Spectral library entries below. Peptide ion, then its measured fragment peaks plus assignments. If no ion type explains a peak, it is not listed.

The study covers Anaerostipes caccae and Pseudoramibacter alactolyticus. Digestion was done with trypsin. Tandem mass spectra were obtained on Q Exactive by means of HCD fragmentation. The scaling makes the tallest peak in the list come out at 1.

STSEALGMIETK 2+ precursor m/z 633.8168
101.11(0.05)(immonium K) 102.06(0.15)(immonium E) 104.05(0.05)(immonium M) 129.10(0.69)(y1-H2O) 130.09(0.24)(y1-NH3)
147.11(0.39)(y1) 157.13(0.40)(AL-CO internal) 161.09(0.62)(a2) 171.08(0.46)(b2-H2O) 171.11(0.06)(LG internal)
185.13(0.51)(AL internal) 189.09(0.73)(b2) 199.07(0.14)(SE-H2O internal) 201.09(0.06)(EA internal) 215.14(0.10)(IE-CO internal)
217.08(0.38)(SE internal) 230.15(0.06)(y2-H2O) 242.15(0.06)(ALG internal) 243.13(0.06)(IE internal) 248.16(0.47)(y2)
258.11(0.39)(b3-H2O) 270.11(0.12)(SEA-H2O internal) 276.12(0.05)(b3) 288.12(0.45)(SEA internal) 302.15(0.15)(LGM internal)
359.19(0.31)(y3-H2O) 377.20(0.21)(y3) 387.15(0.13)(b4-H2O) 389.16(0.05)(TSEA internal) 401.20(0.06)(SEAL internal)
405.16(0.08)(b4) 448.20(0.05)(a5) 458.19(0.08)(b5-H2O) 476.19(0.05)(b5) 490.29(0.23)(y4)
621.32(0.12)(y5) 678.35(1.00)(y6) 791.43(0.63)(y7) 862.47(0.61)(y8) 991.52(0.19)(y9)
1078.54(0.41)(y10)
Chance of being right: 99%

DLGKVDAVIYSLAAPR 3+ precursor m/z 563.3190
136.08(1.00)(immonium Y) 175.12(0.21)(y1) 201.12(0.21)(a2) 255.15(0.30)(y2-NH3) 272.17(0.27)(y2)
343.21(0.31)(y3) 414.24(0.81)(y4) 527.33(0.60)(y5) 614.36(0.91)(y6) 699.37(0.50)(b7)
777.43(0.87)(y7) 798.44(0.92)(b8) 911.52(0.36)(b9)
Chance of being right: 99%

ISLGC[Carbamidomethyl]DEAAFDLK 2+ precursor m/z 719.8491
102.06(0.14)(immonium E) 120.08(0.30)(immonium F) 129.10(0.38)(y1-H2O) 130.09(0.11)(y1-NH3) 133.04(0.16)(immonium C(cam))
143.12(0.08)(LG-CO internal) 147.11(0.30)(y1) 171.11(0.12)(LG internal) 173.13(0.91)(a2) 183.11(0.12)(b2-H2O)
201.12(0.52)(b2) 229.12(0.07)(DL internal) 240.14(0.08)(SLG-H2O internal) 258.14(0.09)(SLG internal) 260.20(0.33)(y2)
276.07(0.07)(C[Carbamidomethyl]D internal) 296.20(0.17)(b3-H2O) 316.11(0.13)(DEA internal) 333.09(0.07)(GC[Carbamidomethyl]D internal) 375.22(0.19)(y3)
405.10(0.06)(C[Carbamidomethyl]DE internal) 522.29(0.20)(y4) 593.33(0.25)(y5) 664.36(0.22)(y6) 793.40(0.19)(y7)
908.44(0.34)(y8) 1068.46(0.18)(y9) 1125.49(1.00)(y10) 1325.58(0.20)(y12)
Chance of being right: 99%

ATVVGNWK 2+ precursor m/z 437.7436
72.08(1.00)(immonium V) 74.06(0.13)(immonium T) 84.08(0.18)(immonium K-NH3) 87.06(0.05)(immonium N) 129.10(0.14)(y1-H2O)
145.10(0.31)(a2) 147.11(0.15)(y1) 155.08(0.10)(b2-H2O) 159.09(0.11)(immonium W) 173.09(0.24)(b2)
254.15(0.18)(b3-H2O) 271.14(0.08)(VGN internal) 333.19(0.11)(y2) 504.25(0.21)(y4) 603.32(0.27)(y5)
702.39(0.16)(y6)
Chance of being right: 98%

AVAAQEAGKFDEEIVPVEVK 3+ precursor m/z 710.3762
147.11(0.20)(y1) 171.11(0.44)(b2) 242.15(0.37)(b3) 246.18(0.18)(y2) 271.14(0.07)(AAQ internal)
313.19(0.11)(b4) 326.17(0.25)(PVE internal) 329.15(0.08)(AQE internal) 357.21(0.08)(y3-H2O) 375.22(0.10)(y3)
386.20(0.08)(EAGK internal) 425.24(0.18)(VPVE internal) 553.33(0.07)(y5-H2O) 571.35(1.00)(y5) 670.42(0.36)(y6)
783.50(0.14)(y7) 900.47(0.16)(y16-NH3(2+)) 944.48(0.12)(y17(2+)) 979.99(0.13)(y18(2+)) 1303.65(0.09)(y11)
Chance of being right: 99%